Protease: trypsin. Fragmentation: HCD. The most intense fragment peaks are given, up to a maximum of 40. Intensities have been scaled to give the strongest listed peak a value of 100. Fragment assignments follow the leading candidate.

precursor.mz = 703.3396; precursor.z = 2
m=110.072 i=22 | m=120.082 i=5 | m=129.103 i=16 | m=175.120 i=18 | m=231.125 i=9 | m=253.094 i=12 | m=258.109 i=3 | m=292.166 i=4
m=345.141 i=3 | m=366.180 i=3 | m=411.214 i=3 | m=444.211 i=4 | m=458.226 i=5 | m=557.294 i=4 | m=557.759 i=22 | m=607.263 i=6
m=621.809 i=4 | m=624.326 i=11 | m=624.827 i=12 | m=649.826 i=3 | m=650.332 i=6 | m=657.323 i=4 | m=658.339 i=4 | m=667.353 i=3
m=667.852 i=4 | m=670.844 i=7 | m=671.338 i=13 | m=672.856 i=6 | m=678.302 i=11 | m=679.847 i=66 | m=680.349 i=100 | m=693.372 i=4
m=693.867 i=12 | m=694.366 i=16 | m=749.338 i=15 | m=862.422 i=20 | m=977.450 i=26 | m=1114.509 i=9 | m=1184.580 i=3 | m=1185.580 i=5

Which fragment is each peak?
977.450 -> y9; 110.072 -> immonium H; 557.759 -> y10 2+; 862.422 -> y8; 175.120 -> y1; 749.338 -> y7; 678.302 -> y6; 1114.509 -> y10; 607.263 -> y5; 621.809 -> y11 2+; 292.166 -> b2; 366.180 -> internal HDL; 411.214 -> b3-H2O

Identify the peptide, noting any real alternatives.
YKHDLAASC(cam)QGR (very high)

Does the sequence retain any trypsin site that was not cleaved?
missed=1; after K2.